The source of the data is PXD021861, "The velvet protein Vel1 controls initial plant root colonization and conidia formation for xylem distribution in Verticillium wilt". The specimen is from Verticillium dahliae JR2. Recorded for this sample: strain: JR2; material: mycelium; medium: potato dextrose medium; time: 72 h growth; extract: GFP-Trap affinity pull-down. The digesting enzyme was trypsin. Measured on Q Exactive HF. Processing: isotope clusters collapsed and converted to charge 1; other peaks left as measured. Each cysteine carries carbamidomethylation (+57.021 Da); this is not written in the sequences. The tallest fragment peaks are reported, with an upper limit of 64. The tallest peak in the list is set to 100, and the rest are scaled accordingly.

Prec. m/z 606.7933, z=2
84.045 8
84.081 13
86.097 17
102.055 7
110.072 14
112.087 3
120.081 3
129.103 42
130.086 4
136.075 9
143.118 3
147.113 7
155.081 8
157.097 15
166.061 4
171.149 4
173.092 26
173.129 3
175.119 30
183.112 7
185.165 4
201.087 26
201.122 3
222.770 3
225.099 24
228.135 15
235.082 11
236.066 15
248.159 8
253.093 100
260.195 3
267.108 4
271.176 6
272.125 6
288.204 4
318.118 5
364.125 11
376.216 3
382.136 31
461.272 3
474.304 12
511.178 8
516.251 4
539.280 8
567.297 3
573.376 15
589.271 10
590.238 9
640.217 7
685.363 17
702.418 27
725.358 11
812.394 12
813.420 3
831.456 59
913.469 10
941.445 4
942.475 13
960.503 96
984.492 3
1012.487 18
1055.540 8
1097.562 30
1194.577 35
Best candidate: N[Deamidated]HEEEVSVLR - 0.90
Molecular formula: C50H81N15O20 | Calculated monoisotopic mass: 1211.5782 Da | Observed mass: 1211.572 Da | Order not shown by the fragments: S7-V8
Assigned peaks: {"84.045": "Imm-E-H2O", "86.097": "Imm-L/I", "102.055": "Imm-E", "110.072": "Imm-H", "112.087": "Imm-R-NH3", "175.119": "y1", "225.099": "a2", "235.082": "b2-H2O", "236.066": "b2-NH3", "253.093": "b2", "267.108": "internal HE", "271.176": "y2-NH3", "288.204": "y2", "364.125": "b3-H2O", "382.136": "b3", "474.304": "y4", "511.178": "b4", "573.376": "y5", "640.217": "b5", "702.418": "y6", "831.456": "y7", "960.503": "y8", "1097.562": "y9"}